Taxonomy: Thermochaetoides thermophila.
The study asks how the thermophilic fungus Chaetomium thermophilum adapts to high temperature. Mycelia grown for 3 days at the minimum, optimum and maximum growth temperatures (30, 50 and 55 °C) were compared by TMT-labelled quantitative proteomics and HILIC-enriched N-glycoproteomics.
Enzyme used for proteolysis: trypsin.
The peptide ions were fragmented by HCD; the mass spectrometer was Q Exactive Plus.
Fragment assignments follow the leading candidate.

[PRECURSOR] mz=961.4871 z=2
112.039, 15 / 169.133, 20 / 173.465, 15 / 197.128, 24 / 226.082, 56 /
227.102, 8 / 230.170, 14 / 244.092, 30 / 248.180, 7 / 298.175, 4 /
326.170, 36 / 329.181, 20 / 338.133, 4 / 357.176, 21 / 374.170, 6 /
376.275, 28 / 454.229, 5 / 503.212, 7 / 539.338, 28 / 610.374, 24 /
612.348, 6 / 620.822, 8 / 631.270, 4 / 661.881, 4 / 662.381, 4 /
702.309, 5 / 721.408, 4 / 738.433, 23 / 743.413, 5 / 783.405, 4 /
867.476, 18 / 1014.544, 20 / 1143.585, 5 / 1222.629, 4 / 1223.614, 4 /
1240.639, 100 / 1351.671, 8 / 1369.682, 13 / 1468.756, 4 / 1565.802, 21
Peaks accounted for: 376.275 y1 +K[TMT6plex] | 539.338 y2 +Y | 610.374 y3 +A | 738.433 y4 +Q | 867.476 y5 +E | 1014.544 y6 +F | 1143.585 y7 +E | 1240.639 y8 +P | 620.822 y8^2+ | 1369.682 y9 +E | 1468.756 y10 +V | 1565.802 y11 +P | 783.405 y11^2+ | 244.092 b2 +[Acetyl]-SN | 357.176 b3 +L | 454.229 b4 +P | 721.408 y4-NH3 | 1222.629 y8-H2O | 1223.614 y8-NH3 | 1351.671 y9-H2O | 226.082 b2-H2O | 329.181 a3 | 169.133 PV-CO internal | 197.128 PV internal | 227.102 EP internal | 326.170 PVE internal | 374.170 PEF internal | 503.212 EPEF internal | 631.270 PEFEQ internal | 702.309 PEFEQA internal | 230.170 cleaved tag
Match: [Acetyl]-SNLPVEPEFEQAYK[TMT6plex]
Confidence: firm, 99%
Alternative assignments: n/a
Mods: acetylation on the N-terminus and a TMT 6/10/11-plex tag on K14 | Chemical formula: C85[13C]4H133N18[15N]O28 | Matched intensity: 90% | Backbone bonds with an ion: 12 of 13 | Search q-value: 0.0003 | From protein: Glutamate dehydrogenase (CTHT_0027970, G0S7F6) | Precursor neutral mass: 1920.960 Da | Residues whose order the peaks leave open: S1-N2